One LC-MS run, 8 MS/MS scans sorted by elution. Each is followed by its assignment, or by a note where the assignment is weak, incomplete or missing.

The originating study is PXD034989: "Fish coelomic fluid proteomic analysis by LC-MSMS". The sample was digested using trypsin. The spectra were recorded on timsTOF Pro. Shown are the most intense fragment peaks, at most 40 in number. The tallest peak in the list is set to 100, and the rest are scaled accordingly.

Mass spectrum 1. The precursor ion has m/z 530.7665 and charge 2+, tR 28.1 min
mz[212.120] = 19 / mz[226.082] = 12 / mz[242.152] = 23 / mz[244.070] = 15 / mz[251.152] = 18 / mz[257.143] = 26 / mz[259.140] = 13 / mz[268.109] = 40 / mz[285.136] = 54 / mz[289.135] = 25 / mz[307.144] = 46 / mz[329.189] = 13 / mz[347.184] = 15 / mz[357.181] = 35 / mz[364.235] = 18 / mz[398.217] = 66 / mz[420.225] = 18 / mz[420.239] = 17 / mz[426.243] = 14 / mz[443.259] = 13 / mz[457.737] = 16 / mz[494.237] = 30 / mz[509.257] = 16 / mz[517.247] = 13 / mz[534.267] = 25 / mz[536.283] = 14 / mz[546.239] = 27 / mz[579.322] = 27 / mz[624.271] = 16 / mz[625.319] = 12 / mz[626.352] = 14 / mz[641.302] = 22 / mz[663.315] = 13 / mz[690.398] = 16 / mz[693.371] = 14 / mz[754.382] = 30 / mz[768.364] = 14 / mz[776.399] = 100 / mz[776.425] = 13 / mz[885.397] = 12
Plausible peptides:
* FHLENIC[+57.0215]K - secure, 99%
Formula: C47H73N13O13S
Mass error: +1.2 ppm
Backbone bonds with an ion: 5 of 7
Protein match: Lumican (LUM, A0A674CT42)
Ions assigned: 307.144 y2, 420.225 y3, 534.267 y4, 663.315 y5, 776.399 y6, 285.136 b2, 398.217 b3, 641.302 b5, 754.382 b6, 517.247 y4-NH3, 509.257 b4-H2O, 624.271 b5-NH3, 257.143 a2, 494.237 int(HLEN)

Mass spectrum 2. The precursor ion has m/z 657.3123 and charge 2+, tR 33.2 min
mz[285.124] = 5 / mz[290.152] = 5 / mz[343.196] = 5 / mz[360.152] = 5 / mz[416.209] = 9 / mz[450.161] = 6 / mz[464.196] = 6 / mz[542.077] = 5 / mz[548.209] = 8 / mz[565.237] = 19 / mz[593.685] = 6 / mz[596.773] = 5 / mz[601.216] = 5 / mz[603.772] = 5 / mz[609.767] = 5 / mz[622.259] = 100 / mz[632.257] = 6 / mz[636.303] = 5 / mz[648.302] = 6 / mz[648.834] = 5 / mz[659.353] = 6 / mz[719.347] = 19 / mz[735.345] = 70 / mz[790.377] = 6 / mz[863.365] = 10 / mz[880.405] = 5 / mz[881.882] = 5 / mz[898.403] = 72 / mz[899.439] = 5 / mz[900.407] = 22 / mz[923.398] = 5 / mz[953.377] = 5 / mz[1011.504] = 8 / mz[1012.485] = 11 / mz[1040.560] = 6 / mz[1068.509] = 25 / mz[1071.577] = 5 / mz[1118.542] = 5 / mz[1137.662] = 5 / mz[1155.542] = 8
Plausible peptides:
* TGSGLYLGTC[+57.0215]ER - secure, 99%
Formula: C54H88N16O20S
Mass error: +1.4 ppm
Backbone bonds with an ion: 6 of 11
Ions assigned: 565.237 y4, 622.259 y5, 735.345 y6, 898.403 y7, 1068.509 y9, 1155.542 y10, 416.209 b5, 548.209 y4-NH3, 648.302 parent-H2O^2

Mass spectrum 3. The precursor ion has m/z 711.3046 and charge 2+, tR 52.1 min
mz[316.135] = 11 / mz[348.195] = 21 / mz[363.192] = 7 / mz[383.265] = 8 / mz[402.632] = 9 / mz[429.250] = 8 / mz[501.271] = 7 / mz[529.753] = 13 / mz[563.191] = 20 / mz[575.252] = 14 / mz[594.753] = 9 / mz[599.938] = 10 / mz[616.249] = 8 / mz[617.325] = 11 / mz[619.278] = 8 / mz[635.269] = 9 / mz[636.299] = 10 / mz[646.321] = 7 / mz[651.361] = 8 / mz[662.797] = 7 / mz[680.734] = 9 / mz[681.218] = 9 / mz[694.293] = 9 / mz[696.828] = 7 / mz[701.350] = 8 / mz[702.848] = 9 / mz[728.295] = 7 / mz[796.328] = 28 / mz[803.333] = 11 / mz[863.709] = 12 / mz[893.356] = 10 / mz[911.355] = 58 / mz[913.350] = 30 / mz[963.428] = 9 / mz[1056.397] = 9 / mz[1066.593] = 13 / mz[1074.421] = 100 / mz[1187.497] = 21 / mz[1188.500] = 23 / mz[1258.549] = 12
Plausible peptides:
* YALYDC[+57.0215]SWESK - secure, 99%
Formula: C64H88N14O21S
Mass error: -1.6 ppm
Backbone bonds with an ion: 7 of 10
Ions assigned: 363.192 y3, 636.299 y5, 796.328 y6, 911.355 y7, 1074.421 y8, 1187.497 y9, 1258.549 y10, 348.195 b3, 619.278 y5-NH3, 893.356 y7-H2O, 1056.397 y8-H2O, 563.191 int(C[+57.0215]SWE), 1188.500 y9 isotope

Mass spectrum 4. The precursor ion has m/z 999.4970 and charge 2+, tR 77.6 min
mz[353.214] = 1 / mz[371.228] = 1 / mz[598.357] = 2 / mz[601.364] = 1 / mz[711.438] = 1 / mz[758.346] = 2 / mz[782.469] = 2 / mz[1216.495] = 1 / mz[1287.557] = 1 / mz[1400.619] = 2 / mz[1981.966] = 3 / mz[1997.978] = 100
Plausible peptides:
* KLEQVLADLDDFSYGER - probable, 90%
Formula: C88H136N22O31
Mass error: +2.6 ppm
Backbone bonds with an ion: 5 of 16
Ions assigned: 758.346 y6, 1216.495 y10, 1287.557 y11, 1400.619 y12, 371.228 b3, 598.357 b5, 711.438 b6, 782.469 b7, 353.214 b3-H2O, 1997.978 parent

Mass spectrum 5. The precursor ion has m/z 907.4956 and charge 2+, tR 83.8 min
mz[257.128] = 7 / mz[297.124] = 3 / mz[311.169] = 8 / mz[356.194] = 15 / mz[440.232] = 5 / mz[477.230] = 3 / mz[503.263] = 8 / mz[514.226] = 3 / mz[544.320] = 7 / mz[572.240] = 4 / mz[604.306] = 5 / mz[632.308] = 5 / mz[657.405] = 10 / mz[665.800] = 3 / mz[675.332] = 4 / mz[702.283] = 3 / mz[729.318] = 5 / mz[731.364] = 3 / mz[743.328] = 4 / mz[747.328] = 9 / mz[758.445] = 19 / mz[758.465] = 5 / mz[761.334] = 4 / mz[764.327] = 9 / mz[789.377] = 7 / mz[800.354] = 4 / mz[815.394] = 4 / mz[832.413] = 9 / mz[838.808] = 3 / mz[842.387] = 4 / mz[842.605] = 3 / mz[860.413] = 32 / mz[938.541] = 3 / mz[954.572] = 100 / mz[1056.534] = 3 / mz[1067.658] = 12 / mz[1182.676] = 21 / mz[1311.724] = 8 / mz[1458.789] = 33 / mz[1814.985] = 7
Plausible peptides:
* ANAVFEDLPVTLQQIR - secure, 99%
Formula: C81H132N22O25
Mass error: +1.8 ppm
Backbone bonds with an ion: 9 of 15
Ions assigned: 544.320 y4, 657.405 y5, 758.445 y6, 954.572 y8, 1067.658 y9, 1182.676 y10, 1311.724 y11, 1458.789 y12, 257.128 b3, 356.194 b4, 503.263 b5, 632.308 b6, 747.328 b7, 860.413 b8, 1056.534 b10, 729.318 b7-H2O, 604.306 a6

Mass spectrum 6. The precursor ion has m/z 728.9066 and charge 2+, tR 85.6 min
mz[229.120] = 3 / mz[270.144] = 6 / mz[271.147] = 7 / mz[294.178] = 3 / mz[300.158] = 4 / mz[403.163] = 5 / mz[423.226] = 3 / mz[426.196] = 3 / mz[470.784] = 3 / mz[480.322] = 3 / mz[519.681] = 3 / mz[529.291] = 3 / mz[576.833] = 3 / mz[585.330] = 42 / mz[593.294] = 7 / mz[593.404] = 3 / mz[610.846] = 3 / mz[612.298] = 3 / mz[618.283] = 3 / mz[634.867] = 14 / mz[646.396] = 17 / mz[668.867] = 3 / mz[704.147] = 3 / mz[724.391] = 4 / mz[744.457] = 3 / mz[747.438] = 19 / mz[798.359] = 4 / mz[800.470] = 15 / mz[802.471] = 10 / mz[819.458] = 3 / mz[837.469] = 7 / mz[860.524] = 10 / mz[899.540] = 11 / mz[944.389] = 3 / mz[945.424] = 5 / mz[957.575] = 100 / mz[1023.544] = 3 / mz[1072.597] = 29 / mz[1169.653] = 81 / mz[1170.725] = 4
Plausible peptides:
* STVPDPITSILWK - secure, 99%
Formula: C68H109N15O20
Mass error: +0.9 ppm
Backbone bonds with an ion: 7 of 12
Ions assigned: 646.396 y5, 747.438 y6, 860.524 y7, 957.575 y8, 1072.597 y9, 1169.653 y10, 585.330 y10^2, 634.867 y11^2, 270.144 b3-H2O, 423.226 int(PDPI)

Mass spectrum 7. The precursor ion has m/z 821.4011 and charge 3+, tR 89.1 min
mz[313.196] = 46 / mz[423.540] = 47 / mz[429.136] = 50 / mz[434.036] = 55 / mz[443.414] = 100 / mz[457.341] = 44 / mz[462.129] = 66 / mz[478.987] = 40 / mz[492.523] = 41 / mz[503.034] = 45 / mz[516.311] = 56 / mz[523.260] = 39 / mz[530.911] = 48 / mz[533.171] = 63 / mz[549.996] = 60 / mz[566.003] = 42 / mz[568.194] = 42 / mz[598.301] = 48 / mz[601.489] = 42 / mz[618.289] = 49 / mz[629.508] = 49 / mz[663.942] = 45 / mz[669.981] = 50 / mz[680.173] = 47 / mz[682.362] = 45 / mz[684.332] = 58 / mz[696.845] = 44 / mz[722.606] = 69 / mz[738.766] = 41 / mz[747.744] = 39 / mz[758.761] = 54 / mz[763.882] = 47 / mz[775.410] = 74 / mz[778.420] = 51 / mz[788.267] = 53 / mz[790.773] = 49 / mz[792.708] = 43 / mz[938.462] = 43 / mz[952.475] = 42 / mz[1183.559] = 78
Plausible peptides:
* GFEVIYMTEPIDEYC[+57.0215]VQQLK - outside chance, 30%
* GFEVLYMTEPIDEYC[+57.0215]VQQLK - outside chance, 30%
Ions assigned for the first candidate: 516.311 y4, 775.410 y6, 938.462 y7, 696.845 y11^2

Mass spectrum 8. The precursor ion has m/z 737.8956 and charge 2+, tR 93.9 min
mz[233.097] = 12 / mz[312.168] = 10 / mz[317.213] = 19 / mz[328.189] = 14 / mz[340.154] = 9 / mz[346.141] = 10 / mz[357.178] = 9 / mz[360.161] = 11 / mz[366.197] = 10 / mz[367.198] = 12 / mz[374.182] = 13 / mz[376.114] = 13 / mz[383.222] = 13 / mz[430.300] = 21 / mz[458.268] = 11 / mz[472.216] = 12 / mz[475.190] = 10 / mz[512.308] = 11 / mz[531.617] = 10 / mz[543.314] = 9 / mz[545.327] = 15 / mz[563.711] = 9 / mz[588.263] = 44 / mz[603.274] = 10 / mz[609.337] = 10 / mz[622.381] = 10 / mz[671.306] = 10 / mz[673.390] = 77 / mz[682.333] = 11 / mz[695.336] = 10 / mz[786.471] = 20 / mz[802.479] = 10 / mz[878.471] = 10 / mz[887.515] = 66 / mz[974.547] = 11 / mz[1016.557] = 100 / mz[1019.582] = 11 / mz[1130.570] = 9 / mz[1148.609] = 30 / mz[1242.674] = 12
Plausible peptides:
* VDLMETLQDLGIK - secure, 99%
Formula: C64H111N15O22S
Mass error: +1.2 ppm
Backbone bonds with an ion: 8 of 12
Protein match: Serpin peptidase inhibitor, clade I (neuroserpin), member 1 (SERPINI1, A0A674DV25)
Ions assigned: 317.213 y3, 430.300 y4, 545.327 y5, 673.390 y6, 786.471 y7, 887.515 y8, 1016.557 y9, 328.189 b3, 588.263 b5, 1130.570 y10-NH3, 1242.674 y11-H2O, 671.306 b6-H2O, 357.178 int(LQD)